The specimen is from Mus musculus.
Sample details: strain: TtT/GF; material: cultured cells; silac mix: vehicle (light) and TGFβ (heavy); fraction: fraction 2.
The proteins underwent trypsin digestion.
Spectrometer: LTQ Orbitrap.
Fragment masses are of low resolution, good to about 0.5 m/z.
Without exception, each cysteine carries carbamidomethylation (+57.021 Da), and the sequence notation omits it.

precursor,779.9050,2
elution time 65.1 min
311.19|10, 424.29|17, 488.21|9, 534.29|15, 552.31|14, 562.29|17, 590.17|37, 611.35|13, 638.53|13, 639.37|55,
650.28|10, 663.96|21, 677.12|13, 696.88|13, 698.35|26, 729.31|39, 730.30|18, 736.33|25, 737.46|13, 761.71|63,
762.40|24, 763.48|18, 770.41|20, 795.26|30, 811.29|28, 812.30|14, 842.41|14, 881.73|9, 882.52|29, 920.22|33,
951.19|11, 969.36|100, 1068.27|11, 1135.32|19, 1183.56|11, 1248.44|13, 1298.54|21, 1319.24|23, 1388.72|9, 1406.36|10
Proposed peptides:
1. IFDDVSSGVSQLASK(+6.02) [secure, 99%]
PTMs: a heavy SILAC label on K15; Monoisotopic mass: 1557.7982 Da; Bond coverage: 11 of 14; Stretches of unproven order: I1-F2, G8-V9, A13-S14
Peak identities: 311.19: y(3); 424.29: y(4); 552.31: y(5); 639.37: y(6); 795.26: y(8); 882.52: y(9); 969.36: y(10); 1068.27: y(11); 1183.56: y(12); 1298.54: y(13); 590.17: b(5); 677.12: b(6); 920.22: b(9); 1135.32: b(11); 1248.44: b(12); 1406.36: b(14); 534.29: y(5)-H2O; 562.29: a(5)